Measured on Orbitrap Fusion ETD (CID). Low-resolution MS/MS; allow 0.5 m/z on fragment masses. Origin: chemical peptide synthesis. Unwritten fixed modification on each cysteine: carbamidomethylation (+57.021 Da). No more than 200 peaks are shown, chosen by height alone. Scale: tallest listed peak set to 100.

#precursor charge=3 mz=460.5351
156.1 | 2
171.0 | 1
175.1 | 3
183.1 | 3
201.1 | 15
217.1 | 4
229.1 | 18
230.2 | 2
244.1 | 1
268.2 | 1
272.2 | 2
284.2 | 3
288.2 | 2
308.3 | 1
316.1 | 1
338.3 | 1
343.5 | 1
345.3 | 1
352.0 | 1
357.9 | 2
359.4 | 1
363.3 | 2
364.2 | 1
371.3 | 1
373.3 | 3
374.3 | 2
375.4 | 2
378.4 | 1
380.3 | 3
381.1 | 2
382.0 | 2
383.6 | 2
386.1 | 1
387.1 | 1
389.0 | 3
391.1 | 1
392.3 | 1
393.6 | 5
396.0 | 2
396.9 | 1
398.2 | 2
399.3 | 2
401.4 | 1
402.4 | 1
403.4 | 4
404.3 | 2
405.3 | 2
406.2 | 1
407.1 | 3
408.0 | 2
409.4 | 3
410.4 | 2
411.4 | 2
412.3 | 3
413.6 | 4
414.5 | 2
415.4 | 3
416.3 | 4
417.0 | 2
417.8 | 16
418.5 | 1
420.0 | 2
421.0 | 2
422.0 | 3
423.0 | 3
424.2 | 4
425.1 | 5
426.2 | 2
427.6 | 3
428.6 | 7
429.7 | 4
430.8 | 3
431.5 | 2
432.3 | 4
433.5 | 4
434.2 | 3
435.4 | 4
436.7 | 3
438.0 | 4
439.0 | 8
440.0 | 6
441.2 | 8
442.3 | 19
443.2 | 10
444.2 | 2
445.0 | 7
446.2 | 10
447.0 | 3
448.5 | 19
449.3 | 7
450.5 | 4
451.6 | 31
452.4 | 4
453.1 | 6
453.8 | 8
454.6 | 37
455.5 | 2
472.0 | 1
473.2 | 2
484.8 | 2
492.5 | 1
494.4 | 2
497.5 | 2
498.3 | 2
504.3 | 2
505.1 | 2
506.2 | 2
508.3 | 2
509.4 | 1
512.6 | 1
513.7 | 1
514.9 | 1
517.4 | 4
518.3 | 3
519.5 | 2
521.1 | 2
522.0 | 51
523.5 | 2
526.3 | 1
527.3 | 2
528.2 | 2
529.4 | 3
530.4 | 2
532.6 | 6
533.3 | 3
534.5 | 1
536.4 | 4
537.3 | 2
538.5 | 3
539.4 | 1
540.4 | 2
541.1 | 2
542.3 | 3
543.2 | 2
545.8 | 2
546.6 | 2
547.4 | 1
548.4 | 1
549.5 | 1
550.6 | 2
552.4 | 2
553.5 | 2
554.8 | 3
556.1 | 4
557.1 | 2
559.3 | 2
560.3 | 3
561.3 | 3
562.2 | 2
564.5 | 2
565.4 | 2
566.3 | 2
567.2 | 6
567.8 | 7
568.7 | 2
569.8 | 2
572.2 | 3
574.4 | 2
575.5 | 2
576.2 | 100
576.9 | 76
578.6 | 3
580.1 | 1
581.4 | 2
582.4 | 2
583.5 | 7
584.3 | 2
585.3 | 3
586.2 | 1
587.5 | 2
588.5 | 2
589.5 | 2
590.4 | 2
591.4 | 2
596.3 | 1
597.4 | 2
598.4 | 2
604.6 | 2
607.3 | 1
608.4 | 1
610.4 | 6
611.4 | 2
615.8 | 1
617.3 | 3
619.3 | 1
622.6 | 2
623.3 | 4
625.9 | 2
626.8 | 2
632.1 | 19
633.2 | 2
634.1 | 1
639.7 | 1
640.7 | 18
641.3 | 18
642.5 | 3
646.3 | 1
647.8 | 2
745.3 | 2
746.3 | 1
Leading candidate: VESGYVCEGDHK, confident, 99%
Mods: only the fixed ones; Formula: C57H86N16O22S; Calculated monoisotopic mass: 1378.5823 Da; Matched intensity: 22%; Cleavages seen: 5 of 11; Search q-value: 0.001; Observed mass: 1378.583 Da; Termini: one end was not made by the enzyme
Assigned peaks:
a2 201.1
b2 229.1
y2 284.2
precursor-H2O^3+ 454.6
y10^2+ 576.2
y5 585.3
y5 M+1 586.2
y11^2+ 640.7
y6 745.3
y6 M+1 746.3